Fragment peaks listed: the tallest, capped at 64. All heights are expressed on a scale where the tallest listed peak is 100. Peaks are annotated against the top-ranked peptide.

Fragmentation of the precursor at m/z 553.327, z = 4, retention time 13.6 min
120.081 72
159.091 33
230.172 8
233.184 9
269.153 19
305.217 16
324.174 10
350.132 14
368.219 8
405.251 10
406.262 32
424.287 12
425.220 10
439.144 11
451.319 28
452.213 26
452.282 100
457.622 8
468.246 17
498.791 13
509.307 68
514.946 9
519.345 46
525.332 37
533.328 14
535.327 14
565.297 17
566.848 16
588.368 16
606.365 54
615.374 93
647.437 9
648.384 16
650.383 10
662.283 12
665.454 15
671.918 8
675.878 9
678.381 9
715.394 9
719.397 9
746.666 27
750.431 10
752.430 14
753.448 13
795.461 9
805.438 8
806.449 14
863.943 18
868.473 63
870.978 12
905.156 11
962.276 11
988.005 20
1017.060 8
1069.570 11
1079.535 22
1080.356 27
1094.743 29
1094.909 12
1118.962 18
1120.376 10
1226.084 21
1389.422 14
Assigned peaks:
| m/z | ion |
|---|---|
| 451.32 | y1+ +K[+304.2071] |
| 665.45 | y3+ +LT |
| 566.85 | y7++ |
| 615.37 | y8++ +P |
| 671.92 | y9++ +I |
| 406.26 | b1+ +[+304.2071]-T |
| 519.35 | b2+ +I |
| 753.45 | b4+ +SF |
| 868.47 | b5+ +D |
| 647.44 | y3-H2O+ |
| 606.37 | y8-H2O++ |
| 588.37 | b3-H2O+ |
| 350.13 | int SFD |
| 452.21 | int PPQE |
| 468.25 | int PQEI |
| 565.30 | int PPQEI |
| 678.38 | int PPQEIL |
| 120.08 | Imm-F |
Peptide call: [+304.2071]-TISFDIPPQEILTK[+304.2071]
Chance of being right: 99%
Modified residues: a TMTpro tag on the N-terminus and a TMTpro tag on K14
Formula: C90[13C]14H170N18[15N]4O29
Calculated mass: 2209.2855 Da
Cleavages seen: 8 of 13
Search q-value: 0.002
Source protein: Stomatin (STOM, P27105)
Residues: 98-111
Organism: Homo sapiens
Measured neutral mass: 2209.279 Da
Order not fixed by the main ion series: S3-F4, P8-I11, L12-T13

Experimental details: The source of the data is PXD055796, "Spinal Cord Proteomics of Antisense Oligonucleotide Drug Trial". Sample: Homo sapiens. Conditions of this sample: run type: fraction series; material: spinal cord tissue; extract: high-pH reversed-phase peptide fraction; fraction: 06. Protease for the digest: trypsin. Instrument: Orbitrap Astral; fragmentation: HCD.